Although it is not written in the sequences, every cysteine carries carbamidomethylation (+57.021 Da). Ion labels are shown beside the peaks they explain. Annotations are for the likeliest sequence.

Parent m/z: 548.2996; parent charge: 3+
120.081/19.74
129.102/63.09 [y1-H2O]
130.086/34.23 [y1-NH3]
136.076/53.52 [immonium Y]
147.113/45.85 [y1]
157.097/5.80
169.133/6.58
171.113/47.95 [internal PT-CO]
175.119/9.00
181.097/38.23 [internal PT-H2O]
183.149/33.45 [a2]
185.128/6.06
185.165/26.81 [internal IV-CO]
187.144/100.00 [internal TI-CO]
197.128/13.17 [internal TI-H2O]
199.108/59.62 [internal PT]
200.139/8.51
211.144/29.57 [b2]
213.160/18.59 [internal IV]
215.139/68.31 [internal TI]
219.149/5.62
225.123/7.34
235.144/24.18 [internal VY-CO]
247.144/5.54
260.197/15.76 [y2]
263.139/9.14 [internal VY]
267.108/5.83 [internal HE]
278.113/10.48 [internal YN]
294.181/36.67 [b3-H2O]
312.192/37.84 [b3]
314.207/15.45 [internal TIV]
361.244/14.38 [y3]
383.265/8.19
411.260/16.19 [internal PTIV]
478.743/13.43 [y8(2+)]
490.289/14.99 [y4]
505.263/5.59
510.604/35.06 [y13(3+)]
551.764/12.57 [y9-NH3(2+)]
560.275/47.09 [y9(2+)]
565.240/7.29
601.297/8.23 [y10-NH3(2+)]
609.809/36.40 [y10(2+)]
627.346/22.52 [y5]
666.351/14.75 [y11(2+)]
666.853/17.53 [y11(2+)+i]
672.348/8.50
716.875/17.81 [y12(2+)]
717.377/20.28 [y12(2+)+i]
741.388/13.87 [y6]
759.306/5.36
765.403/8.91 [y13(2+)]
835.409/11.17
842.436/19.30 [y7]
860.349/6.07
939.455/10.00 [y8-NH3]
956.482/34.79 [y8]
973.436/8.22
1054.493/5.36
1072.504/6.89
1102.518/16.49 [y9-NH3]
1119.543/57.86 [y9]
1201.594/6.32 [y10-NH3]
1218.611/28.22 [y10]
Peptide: LPTIVYNTNHETLK [very high]
Mods: none | Formula: C74H119N19O23 | Calculated mass: 1641.8726 Da | Bonds covered: 13 of 13 | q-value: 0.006 | From protein: Glyceraldehyde-3-phosphate dehydrogenase (gap, C7GDN3) | Protein positions: 129-142

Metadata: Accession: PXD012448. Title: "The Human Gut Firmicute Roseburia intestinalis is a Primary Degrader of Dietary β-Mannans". The sample under study is from Roseburia intestinalis L1-82. Experimental condition: strain: L1-82; genome: PRJNA30005; medium: YCFA with 0.5% glucose; time: mid-exponential phase. The sample was digested using trypsin. The instrument was Q Exactive, and the fragmentation method was HCD.